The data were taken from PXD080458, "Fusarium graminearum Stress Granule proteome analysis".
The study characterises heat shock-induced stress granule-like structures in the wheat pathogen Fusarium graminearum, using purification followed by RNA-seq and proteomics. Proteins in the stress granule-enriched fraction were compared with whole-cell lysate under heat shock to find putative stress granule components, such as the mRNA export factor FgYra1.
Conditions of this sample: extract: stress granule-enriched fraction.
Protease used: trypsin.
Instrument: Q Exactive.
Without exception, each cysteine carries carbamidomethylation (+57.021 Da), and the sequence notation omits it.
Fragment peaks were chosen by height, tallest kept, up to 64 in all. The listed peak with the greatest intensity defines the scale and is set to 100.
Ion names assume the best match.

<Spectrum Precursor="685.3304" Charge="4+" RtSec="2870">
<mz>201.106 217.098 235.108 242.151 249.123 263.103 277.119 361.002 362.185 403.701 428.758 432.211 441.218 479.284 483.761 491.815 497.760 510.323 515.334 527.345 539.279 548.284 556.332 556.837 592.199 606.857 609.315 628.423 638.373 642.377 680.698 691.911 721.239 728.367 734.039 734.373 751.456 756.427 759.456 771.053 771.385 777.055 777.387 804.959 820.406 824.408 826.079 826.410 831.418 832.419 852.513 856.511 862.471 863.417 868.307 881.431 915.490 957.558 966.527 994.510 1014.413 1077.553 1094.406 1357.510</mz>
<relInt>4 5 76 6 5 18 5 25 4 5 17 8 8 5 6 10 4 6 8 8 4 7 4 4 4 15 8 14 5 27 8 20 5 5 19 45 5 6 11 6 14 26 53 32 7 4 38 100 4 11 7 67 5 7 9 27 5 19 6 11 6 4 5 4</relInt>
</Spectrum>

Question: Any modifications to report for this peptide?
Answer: No modification to report.

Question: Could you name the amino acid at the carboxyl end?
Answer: Arginine, R.

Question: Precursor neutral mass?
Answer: First m/z − 1.00728, then × 4: 2737.292 Da.

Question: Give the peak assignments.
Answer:
m/z 527.345: y4
m/z 491.815: y8 2+
m/z 556.332: y9 2+ +E
m/z 606.857: y10 2+ +T
m/z 642.377: y11 2+ +A
m/z 691.911: y12 2+ +V
m/z 756.427: y13 2+ +E
m/z 804.959: y14 2+ +P
m/z 862.471: y15 2+ +D
m/z 680.698: y17 3+ +CR
m/z 734.039: y18 3+ +C
m/z 777.055: y19 3+ +E
m/z 826.079: y20 3+ +F
m/z 263.103: b2 +DF
m/z 510.323: y4-NH3
m/z 638.373: y5-NH3
m/z 751.456: y6-NH3
m/z 852.513: y7-NH3
m/z 235.108: a2
m/z 592.199: CCRD internal
m/z 556.837: y9 2+ 13C
m/z 734.373: y18 3+ 13C
m/z 777.387: y19 3+ 13C
m/z 826.410: y20 3+ 13C

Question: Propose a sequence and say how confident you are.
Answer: DFFECCRDPEVATEITLQPVRR, probability 0.99

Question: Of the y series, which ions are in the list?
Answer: y4, y8, y9, y10, y11, y12, y13, y14, y15, y17, y18, y19 and y20.

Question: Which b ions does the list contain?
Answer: b2.

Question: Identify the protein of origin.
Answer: Uroporphyrinogen decarboxylase (FUG_LOCUS580641, A0A2H3FUA0, Gibberella zeae), residues 48 to 69.

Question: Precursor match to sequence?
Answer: m/z (calc) = 685.3311; error = -1.0 ppm.